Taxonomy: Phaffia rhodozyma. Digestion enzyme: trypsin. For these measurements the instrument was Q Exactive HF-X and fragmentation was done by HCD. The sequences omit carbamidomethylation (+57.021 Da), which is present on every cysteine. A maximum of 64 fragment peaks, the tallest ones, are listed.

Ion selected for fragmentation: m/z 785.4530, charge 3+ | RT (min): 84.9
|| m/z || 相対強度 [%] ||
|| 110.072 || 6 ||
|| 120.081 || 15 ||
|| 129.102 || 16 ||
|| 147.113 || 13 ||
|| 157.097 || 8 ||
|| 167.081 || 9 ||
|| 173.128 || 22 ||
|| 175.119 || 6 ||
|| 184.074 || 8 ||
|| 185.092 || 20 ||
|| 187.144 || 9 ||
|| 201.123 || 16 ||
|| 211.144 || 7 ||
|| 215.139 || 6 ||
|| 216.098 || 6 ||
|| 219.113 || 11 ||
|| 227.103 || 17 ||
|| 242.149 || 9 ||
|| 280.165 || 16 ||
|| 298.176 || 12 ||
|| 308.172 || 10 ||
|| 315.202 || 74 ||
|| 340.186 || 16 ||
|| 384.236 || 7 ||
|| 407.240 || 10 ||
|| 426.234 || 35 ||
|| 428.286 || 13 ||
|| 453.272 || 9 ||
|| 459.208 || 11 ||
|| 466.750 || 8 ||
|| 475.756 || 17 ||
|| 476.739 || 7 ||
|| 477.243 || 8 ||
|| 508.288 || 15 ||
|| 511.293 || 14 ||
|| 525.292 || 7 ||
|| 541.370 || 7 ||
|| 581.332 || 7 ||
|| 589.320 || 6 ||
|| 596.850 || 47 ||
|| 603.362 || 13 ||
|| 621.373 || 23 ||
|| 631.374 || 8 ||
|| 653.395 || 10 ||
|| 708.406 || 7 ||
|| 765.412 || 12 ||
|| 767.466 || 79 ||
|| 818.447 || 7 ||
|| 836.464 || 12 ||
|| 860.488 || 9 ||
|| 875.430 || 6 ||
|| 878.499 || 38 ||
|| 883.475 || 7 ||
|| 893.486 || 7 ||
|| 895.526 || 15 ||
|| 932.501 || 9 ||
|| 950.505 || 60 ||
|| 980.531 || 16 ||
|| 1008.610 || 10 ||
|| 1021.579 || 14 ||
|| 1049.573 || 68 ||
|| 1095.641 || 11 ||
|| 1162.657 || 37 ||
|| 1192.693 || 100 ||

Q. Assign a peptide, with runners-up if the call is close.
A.
1. LGHVTISQGGVLPSIQPELLPAK, probability 0.99

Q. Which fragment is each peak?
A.
- 147.113: y1
- 315.202: y3
- 428.286: y4
- 541.370: y5
- 767.466: y7
- 384.236: y7²⁺
- 895.526: y8
- 1008.610: y9
- 1095.641: y10
- 1192.693: y11
- 596.850: y11²⁺
- 653.395: y12²⁺
- 308.172: b3
- 407.240: b4
- 508.288: b5
- 621.373: b6
- 708.406: b7
- 836.464: b8
- 893.486: b9
- 950.505: b10
- 475.756: b10²⁺
- 1049.573: b11
- 525.292: b11²⁺
- 1162.657: b12
- 129.102: y1-H2O
- 201.123: y2-NH3
- 298.176: y3-NH3
- 878.499: y8-NH3
- 603.362: b6-H2O
- 818.447: b8-H2O
- 932.501: b10-H2O
- 466.750: b10-H2O²⁺
- 1021.579: a11
- 157.097: int(GV)
- 167.081: int(PS-H2O)
- 185.092: int(PS)
- 187.144: int(TI-CO)
- 211.144: int(LP)
- 215.139: int(TI)
- 216.098: int(SQ)
- 227.103: int(PE)
- 242.149: int(IQ)
- 340.186: int(PEL)
- 426.234: int(PSIQ)
- 453.272: int(PELL)
- 110.072: imm. H

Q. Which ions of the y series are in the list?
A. y1, y3, y4, y5, y7, y8, y9, y10, y11 and y12.